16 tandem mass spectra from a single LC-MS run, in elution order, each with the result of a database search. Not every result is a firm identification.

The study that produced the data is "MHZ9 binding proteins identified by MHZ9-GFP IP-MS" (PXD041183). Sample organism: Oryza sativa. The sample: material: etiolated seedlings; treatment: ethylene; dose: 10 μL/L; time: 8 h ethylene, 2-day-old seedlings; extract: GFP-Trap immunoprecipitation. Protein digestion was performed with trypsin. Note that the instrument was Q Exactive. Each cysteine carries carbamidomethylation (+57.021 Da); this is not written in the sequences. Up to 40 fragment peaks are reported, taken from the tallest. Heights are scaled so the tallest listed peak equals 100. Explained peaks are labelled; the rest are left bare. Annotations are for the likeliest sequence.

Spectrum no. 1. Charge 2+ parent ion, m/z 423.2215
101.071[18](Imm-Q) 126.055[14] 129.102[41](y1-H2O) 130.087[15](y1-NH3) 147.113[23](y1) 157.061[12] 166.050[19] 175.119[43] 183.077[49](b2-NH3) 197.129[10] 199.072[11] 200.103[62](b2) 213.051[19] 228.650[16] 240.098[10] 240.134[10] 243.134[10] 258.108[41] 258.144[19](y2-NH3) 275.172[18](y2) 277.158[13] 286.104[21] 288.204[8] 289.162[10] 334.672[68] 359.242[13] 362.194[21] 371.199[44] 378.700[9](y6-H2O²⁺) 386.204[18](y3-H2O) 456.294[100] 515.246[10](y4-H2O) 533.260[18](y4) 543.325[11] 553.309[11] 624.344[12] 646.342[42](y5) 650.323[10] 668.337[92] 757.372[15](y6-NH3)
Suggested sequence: AQIEEQK
Chance of being right: 85%
Other possibilities: something else - 15%

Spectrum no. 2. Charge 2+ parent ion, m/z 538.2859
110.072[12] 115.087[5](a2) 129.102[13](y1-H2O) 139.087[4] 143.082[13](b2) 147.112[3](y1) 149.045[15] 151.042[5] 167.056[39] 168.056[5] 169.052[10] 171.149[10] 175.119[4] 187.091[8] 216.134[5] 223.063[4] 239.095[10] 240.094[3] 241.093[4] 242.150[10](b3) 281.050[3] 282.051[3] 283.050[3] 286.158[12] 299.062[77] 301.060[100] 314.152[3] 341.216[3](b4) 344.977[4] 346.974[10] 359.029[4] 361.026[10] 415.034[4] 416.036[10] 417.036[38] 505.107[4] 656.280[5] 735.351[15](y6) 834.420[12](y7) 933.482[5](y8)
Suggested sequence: AAVVDEESKK
Chance of being right: 70%
Other possibilities: something else - 30%

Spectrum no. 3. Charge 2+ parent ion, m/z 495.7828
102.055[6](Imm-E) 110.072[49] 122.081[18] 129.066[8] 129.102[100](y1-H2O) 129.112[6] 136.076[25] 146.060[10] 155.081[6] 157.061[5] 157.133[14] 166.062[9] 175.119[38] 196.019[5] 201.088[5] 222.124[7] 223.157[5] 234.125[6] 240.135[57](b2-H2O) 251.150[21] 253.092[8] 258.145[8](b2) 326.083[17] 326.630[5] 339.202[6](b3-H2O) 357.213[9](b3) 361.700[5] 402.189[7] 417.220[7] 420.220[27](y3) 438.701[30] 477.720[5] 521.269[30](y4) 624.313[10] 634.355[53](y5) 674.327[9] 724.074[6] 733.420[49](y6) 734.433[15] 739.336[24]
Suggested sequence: KEVLTSWK
Chance of being right: 55%
Other possibilities: something else - 45%

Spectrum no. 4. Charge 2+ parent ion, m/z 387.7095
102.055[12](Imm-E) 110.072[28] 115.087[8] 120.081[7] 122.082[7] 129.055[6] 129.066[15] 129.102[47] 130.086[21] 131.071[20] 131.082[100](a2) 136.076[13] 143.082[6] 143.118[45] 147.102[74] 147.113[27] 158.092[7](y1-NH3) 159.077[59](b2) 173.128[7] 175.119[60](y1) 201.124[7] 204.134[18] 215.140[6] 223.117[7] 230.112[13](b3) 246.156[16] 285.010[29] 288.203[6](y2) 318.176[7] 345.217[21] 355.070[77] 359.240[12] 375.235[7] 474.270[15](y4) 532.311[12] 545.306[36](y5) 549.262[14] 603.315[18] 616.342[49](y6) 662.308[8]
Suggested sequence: TGAAGEIR
Chance of being right: 85%
Other possibilities: something else - 15%

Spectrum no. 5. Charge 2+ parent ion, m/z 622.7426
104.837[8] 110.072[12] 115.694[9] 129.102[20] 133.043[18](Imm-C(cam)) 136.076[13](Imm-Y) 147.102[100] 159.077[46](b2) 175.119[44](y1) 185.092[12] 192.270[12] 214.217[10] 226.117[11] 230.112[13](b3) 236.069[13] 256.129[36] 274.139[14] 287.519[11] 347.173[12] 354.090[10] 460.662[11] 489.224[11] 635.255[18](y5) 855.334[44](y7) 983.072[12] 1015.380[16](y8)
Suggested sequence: TGACGYGENCR
Chance of being right: 90%

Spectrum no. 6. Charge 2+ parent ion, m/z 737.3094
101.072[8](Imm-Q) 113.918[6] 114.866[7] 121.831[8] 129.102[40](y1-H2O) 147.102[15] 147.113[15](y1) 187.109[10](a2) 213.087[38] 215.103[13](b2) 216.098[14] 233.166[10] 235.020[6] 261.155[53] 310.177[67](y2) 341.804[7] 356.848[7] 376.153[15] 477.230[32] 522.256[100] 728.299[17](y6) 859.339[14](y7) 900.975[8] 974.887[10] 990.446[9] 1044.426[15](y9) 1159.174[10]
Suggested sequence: VDSQGQMCGSNYK
Chance of being right: 95%

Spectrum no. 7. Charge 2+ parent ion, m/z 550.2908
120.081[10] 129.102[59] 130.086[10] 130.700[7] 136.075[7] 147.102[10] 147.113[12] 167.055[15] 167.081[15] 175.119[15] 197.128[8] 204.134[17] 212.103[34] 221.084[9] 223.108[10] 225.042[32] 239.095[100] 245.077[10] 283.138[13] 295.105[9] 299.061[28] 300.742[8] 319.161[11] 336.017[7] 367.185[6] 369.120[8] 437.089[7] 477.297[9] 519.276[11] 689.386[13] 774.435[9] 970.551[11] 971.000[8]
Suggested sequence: unassigned

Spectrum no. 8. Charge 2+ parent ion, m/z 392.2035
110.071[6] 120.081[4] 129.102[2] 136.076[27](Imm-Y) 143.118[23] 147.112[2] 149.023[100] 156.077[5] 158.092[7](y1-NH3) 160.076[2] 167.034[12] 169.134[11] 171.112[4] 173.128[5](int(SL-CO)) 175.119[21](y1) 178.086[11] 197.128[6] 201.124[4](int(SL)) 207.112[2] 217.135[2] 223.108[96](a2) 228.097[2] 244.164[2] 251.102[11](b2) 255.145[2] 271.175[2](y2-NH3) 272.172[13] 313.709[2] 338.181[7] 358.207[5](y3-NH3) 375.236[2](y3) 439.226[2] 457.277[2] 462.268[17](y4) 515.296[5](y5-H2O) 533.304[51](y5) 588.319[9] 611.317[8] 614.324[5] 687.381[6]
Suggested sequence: SYASSLR
Chance of being right: 70%
Other possibilities: something else - 30%

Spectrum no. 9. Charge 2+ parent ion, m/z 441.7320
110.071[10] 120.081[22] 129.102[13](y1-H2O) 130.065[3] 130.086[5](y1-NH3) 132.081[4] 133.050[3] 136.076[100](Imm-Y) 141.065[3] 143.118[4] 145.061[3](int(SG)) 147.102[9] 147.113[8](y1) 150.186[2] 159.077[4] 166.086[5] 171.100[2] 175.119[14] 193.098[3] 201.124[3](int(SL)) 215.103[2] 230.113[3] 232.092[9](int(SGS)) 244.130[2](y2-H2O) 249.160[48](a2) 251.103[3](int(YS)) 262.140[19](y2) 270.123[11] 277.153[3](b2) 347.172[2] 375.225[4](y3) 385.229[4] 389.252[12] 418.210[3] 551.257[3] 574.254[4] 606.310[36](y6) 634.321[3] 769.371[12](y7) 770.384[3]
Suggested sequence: LYSGSLDK
Chance of being right: 80%
Other possibilities: something else - 20%

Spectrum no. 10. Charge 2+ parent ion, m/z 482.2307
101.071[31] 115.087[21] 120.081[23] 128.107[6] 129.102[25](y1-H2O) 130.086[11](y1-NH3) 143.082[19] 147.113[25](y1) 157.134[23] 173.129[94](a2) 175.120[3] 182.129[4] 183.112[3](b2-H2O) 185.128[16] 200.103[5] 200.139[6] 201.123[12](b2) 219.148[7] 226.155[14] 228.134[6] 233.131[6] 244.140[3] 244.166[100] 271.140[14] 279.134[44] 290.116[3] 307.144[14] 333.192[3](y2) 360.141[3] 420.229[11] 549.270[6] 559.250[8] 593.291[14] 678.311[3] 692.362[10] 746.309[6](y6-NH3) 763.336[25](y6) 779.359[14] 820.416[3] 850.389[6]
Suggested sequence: SINNDSWK
Chance of being right: 85%
Other possibilities: something else - 15%

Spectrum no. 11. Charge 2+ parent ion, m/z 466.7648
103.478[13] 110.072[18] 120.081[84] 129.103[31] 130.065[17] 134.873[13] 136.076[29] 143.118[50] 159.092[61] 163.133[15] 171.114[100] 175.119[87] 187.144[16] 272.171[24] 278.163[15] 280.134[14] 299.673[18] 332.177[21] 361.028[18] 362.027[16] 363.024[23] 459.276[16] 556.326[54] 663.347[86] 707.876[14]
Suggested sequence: unknown

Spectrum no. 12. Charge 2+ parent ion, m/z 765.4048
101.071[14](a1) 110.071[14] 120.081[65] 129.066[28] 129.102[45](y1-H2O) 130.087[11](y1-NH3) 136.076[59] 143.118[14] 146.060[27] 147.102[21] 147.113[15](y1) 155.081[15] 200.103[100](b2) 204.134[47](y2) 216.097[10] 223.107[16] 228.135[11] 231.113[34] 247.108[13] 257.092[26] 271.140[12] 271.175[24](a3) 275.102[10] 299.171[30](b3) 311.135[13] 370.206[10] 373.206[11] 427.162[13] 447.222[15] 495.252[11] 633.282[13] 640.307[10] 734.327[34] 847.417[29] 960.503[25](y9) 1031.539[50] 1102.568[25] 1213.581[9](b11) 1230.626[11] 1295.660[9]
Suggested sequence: QAVDRESPRSSLGK
Chance of being right: 85%
Other possibilities: something else - 15%

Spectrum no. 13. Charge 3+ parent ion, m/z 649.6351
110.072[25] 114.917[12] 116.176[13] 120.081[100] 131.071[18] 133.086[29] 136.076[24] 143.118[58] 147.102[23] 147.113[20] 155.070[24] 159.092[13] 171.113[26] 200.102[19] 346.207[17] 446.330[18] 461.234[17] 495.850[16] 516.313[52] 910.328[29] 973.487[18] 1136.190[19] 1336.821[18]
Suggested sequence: no confident match

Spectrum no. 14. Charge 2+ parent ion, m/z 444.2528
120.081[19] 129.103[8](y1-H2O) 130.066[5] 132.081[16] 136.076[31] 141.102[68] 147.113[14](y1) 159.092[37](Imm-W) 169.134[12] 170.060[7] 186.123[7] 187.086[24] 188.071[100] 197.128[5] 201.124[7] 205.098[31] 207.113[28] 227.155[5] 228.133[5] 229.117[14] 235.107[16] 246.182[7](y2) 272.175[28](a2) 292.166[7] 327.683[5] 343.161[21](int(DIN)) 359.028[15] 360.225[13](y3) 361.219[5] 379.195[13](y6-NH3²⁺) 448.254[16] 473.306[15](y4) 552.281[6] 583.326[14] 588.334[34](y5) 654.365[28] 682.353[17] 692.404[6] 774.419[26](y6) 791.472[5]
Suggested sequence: LWDINVK
Chance of being right: 95%

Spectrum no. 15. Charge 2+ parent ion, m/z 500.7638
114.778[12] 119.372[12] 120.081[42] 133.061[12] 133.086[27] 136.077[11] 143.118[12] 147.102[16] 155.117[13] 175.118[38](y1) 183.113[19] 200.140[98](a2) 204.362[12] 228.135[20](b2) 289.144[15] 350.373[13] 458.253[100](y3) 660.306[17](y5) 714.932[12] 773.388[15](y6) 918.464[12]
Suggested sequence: NLLSDPWR
Chance of being right: 75%
Other possibilities: something else - 25%

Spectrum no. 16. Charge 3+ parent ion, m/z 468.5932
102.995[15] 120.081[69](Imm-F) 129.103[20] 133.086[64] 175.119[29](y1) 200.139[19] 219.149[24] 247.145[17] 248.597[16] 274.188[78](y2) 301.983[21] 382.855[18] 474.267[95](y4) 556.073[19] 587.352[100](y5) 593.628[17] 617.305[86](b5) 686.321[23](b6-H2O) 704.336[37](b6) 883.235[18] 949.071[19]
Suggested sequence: TRPFDSILAEVR
Chance of being right: 95%